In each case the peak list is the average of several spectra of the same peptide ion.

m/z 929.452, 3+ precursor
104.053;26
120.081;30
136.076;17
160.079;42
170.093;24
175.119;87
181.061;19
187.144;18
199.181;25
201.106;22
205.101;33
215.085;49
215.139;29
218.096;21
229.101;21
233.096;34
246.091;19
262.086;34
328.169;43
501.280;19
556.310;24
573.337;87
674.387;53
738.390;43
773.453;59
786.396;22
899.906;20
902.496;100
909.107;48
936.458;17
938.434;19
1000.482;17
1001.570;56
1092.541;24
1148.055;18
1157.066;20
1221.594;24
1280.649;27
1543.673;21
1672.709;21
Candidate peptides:
1) MTLEQALEFIDDDELVEVTPTSIR and a sodium ion in place of a proton (+21.982 Da), position not fixed by the fragments: 0.99
Protein's organism: Escherichia coli
Identified fragments: 104.053 immonium M, 120.081 immonium F, 175.119 y1, 187.144 int(TL-CO), 205.101 a2, 215.085 b2-H2O, 215.139 int(TL), 233.096 b2, 328.169 b3-H2O, 556.310 y5-NH3, 573.337 y5, 674.387 y6, 773.453 y7, 902.496 y8, 938.434 b8, 1000.482 y17 2+, 1001.570 y9, 1092.541 y19 2+, 1148.055 y20-NH3 2+, 1543.673 b13, 1672.709 b14

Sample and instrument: Derived from Escherichia coli. Fragmentation | HCD.